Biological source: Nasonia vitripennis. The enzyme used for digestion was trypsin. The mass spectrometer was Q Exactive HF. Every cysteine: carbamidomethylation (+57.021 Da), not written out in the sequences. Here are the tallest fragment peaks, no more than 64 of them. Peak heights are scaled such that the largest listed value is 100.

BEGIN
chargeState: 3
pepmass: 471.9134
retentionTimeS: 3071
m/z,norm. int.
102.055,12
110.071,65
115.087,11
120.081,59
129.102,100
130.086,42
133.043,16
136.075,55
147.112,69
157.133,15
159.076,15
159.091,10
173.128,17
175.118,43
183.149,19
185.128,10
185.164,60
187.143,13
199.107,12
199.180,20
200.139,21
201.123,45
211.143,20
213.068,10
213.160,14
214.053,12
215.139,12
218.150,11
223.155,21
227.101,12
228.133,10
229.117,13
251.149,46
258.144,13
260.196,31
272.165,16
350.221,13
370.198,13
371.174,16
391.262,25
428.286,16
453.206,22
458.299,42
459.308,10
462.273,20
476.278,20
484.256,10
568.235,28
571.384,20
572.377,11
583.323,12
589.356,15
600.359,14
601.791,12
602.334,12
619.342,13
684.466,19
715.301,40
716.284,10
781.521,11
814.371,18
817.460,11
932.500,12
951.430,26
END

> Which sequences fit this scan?
* VLHLHVFDYDR	very strong

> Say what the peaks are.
{"y_1": 175.118, "y_3": 453.206, "y_4": 568.235, "y_5": 715.301, "y_6": 814.371, "y_7": 951.430, "b_2": 213.160, "b_3": 350.221, "b_5": 600.359, "a_2": 185.164, "immonium H": 110.071, "immonium F": 120.081, "immonium Y": 136.075}

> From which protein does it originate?
C2 domain-containing protein (A0A7M7PX04), residues 362 to 372 (other genes whose proteins hold it: 10).